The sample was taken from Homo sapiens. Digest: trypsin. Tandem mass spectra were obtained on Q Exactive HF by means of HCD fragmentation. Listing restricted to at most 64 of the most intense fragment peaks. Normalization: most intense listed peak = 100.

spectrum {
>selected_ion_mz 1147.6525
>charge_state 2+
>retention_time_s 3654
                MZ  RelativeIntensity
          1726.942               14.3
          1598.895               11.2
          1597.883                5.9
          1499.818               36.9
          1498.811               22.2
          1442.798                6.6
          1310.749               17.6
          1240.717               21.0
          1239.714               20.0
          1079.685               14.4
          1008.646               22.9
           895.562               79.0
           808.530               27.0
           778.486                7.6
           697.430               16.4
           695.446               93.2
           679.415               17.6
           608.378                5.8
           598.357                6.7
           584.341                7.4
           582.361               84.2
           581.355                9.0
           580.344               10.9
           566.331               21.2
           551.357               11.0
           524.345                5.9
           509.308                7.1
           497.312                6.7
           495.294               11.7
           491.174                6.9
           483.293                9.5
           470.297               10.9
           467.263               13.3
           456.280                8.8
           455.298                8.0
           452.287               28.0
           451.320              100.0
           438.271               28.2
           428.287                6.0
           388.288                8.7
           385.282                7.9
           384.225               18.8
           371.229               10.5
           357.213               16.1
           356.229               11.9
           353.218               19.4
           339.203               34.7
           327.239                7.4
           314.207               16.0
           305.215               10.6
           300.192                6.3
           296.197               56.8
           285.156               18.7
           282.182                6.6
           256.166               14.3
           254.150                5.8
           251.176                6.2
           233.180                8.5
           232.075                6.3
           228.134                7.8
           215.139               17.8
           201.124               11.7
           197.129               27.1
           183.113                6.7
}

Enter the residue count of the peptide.
20 amino acid residues.

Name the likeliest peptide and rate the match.
ITVVGVGAVGMAC(cam)AISILMK(tmtpro), confident, 99%

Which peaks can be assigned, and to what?
451.320 (y1), 582.361 (y2), 695.446 (y3), 808.530 (y4), 895.562 (y5), 1008.646 (y6), 1079.685 (y7), 1239.714 (y8), 1310.749 (y9), 1498.811 (y11), 1597.883 (y12), 215.139 (b2), 314.207 (b3), 470.297 (b5), 697.430 (b8), 197.129 (b2-H2O), 296.197 (b3-H2O), 452.287 (b5-H2O), 551.357 (b6-H2O), 608.378 (b7-H2O), 679.415 (b8-H2O), 778.486 (b9-H2O), 183.113 (internal-TV-H2O), 201.124 (internal-TV), 228.134 (internal-VGA), 232.075 (internal-AC(cam)), 256.166 (internal-VVG), 282.182 (internal-TVV-H2O), 285.156 (internal-GVGA), 300.192 (internal-TVV), 357.213 (internal-TVVG), 305.215 (whole tag), 1240.717 (y8 13C), 1499.818 (y11 13C), 1598.895 (y12 13C)